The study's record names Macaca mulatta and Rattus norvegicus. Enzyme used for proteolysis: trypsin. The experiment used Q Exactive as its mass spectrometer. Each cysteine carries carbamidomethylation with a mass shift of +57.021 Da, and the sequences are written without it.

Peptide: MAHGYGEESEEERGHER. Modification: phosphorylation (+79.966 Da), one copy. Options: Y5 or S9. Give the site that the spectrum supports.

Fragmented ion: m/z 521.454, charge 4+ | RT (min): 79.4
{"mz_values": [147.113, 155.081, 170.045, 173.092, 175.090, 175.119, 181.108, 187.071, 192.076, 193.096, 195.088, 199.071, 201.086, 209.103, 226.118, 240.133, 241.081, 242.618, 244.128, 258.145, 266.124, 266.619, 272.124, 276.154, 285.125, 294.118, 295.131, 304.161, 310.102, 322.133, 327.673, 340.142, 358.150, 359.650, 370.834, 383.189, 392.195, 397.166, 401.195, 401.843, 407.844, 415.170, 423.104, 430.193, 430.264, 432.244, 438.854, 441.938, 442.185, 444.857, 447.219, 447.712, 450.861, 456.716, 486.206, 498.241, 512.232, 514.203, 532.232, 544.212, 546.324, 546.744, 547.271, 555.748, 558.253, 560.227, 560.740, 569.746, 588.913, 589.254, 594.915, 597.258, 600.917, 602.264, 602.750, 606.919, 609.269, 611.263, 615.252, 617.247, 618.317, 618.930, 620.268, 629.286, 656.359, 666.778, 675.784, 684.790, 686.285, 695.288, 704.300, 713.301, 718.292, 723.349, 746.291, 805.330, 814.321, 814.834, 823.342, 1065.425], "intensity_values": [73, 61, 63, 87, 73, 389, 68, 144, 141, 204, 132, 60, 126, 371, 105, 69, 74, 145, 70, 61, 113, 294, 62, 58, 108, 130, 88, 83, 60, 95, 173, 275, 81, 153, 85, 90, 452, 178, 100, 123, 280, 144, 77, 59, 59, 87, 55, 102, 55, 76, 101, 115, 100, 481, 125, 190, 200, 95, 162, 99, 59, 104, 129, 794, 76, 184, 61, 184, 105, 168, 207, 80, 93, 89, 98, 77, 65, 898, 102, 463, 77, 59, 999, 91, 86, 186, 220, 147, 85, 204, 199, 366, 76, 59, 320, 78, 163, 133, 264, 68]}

b5 at 560.227, b6 at 617.247 and b7 at 746.291 can be explained by S9 but not by Y5. The peptide is MAHGYGEES(ph)EEERGHER, with the modification on S9.

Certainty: 99%
Ions assigned: 175.119 y1, 304.161 y2, 498.241 y4, 327.673 y5^2, 392.195 y6^2, 456.716 y7^2, 340.142 b3, 397.166 b4, 560.227 b5, 617.247 b6, 746.291 b7, 383.189 y6-18^2, 447.712 y7-18^2, 512.232 y8-18^2, 555.748 y9-98^2, 620.268 y10-98^2, 684.790 y11-98^2, 713.301 y12-98^2, 823.342 y14-98^2, 322.133 b3-18, 175.090 a2, 532.232 a5, 589.254 a6, 718.292 a7, 266.124 internal AHG, 358.150 internal HGY, 415.170 internal HGYG